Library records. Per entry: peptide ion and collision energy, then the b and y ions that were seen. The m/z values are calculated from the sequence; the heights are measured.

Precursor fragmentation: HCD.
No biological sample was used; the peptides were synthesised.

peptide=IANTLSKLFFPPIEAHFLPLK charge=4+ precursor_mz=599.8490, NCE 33
147.11,15 = y1
185.13,25 = b2
260.20,4 = y2
299.17,3 = b3
357.25,35 = y3
377.73,4 = y6(2+)
400.22,5 = b4
413.25,5 = y7(2+)
421.25,9 = y11(3+)
470.27,1 = y12(3+)
470.33,6 = y4
477.77,2 = y8(2+)
513.30,1 = b5
582.84,22 = y10(2+)
599.69,1 = y15(3+)
617.40,7 = y5
631.37,100 = y11(2+)
666.39,1 = y17(3+)
700.07,2 = y18(3+)
704.90,5 = y12(2+)
728.43,6 = b7
738.09,3 = y19(3+)
754.46,7 = y6
761.77,2 = y20(3+)
786.45,3 = b14(2+)
825.50,9 = y7
841.51,5 = b8
899.03,2 = y15(2+)
942.54,2 = y16(2+)
954.54,11 = y8
964.03,1 = b17(2+)
988.58,3 = b9
999.08,1 = y17(2+)
1067.62,6 = y9
1164.68,23 = y10
1261.73,13 = y11
1408.80,1 = y12

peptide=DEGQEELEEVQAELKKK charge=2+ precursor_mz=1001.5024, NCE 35
147.11,27 = y1
245.08,100 = b2
275.21,51 = y2
302.10,22 = b3
403.30,35 = y3
430.16,36 = b4
516.39,42 = y4
559.20,33 = b5
645.43,20 = y5
657.89,6 = y11(2+)
688.24,24 = b6
716.47,48 = y6
722.41,8 = y12(2+)
786.93,8 = y13(2+)
801.33,11 = b7
844.53,31 = y7
879.47,21 = y15(2+)
930.37,5 = b8
943.59,36 = y8
943.99,9 = y16(2+)
1059.41,8 = b9
1072.64,42 = y9
1201.68,59 = y10
1314.76,36 = y11
1443.81,16 = y12
1572.85,8 = y13

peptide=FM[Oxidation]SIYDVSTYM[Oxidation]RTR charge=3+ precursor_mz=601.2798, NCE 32
175.12,15 = y1
290.16,1 = y4(2+)
295.11,21 = b2
382.14,7 = b3
465.73,2 = y7(2+)
515.26,31 = y8(2+)
572.77,12 = y9(2+)
579.30,3 = y4
654.31,43 = y10(2+)
710.85,19 = y11(2+)
754.36,100 = y12(2+)
827.88,11 = y13(2+)
930.45,2 = y7
1029.51,1 = y8

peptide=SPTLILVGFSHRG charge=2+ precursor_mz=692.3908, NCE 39
185.09,25 = b2
286.14,38 = b3
369.20,12 = y3
399.22,33 = b4
456.23,12 = y4
512.31,16 = b5
603.30,9 = y5
660.32,77 = y6
759.39,57 = y7
872.47,100 = y8
985.56,58 = y9
1098.64,16 = y10
1199.69,20 = y11

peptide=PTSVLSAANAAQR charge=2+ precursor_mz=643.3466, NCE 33
175.12,14 = y1
199.11,44 = b2
286.14,23 = b3
374.21,6 = y3
385.21,22 = b4
445.25,3 = y4
498.29,7 = b5
559.29,11 = y5
630.33,25 = y6
701.37,34 = y7
788.40,100 = y8
901.48,75 = y9
1000.55,16 = y10
1087.59,41 = y11
1188.63,18 = y12

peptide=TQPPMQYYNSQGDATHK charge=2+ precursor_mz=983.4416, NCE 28
230.11,6 = b2
284.17,1 = y2
327.17,1 = b3
385.22,1 = y3
456.26,1 = y4
628.30,1 = y6
683.32,1 = b6
820.36,2 = y14(2+)
843.40,1 = y8
846.38,1 = b7
868.89,100 = y15(2+)
957.44,2 = y9
1120.50,1 = y10
1283.57,1 = y11
1411.62,1 = y12
1639.72,1 = y14
1736.77,1 = y15

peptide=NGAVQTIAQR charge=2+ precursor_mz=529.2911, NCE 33
172.07,38 = b2
175.12,18 = y1
243.11,89 = b3
303.18,7 = y2
342.18,12 = b4
374.21,24 = y3
487.30,13 = y4
588.35,55 = y5
716.40,100 = y6
815.47,66 = y7
886.51,11 = y8
943.53,4 = y9

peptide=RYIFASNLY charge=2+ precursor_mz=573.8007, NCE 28
182.08,48 = y1
290.67,3 = b4(2+)
295.17,18 = y2
320.17,2 = b2
326.18,15 = b5(2+)
369.70,4 = b6(2+)
409.21,1 = y3
426.72,3 = b7(2+)
433.26,14 = b3
483.26,17 = b8(2+)
496.24,1 = y4
567.28,1 = y5
580.32,22 = b4
651.36,30 = b5
714.35,1 = y6
738.39,14 = b6
852.44,100 = b7
965.52,26 = b8

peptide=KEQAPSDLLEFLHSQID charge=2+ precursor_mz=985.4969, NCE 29
134.04,6 = y1
247.13,14 = y2
258.14,17 = b2
375.19,12 = y3
386.20,29 = b3
457.24,77 = b4
462.22,12 = y4
599.28,76 = y5
641.33,5 = b6
712.36,27 = y6
754.89,51 = b13(2+)
756.35,35 = b7
757.38,16 = y13(2+)
798.41,75 = b14(2+)
856.93,7 = y15(2+)
859.43,30 = y7
862.44,87 = b15(2+)
869.44,17 = b8
918.98,100 = b16(2+)
982.52,18 = b9
988.47,24 = y8
1101.56,11 = y9
1111.56,22 = b10
1214.64,13 = y10
1258.63,17 = b11
1329.67,11 = y11
1371.72,31 = b12
1513.75,20 = y13

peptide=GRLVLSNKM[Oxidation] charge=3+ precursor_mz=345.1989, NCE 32
166.05,18 = y1
214.13,91 = b2
294.15,36 = y2
327.21,88 = b3
408.19,12 = y3
426.28,100 = b4
495.22,31 = y4
539.37,6 = b5
608.31,4 = y5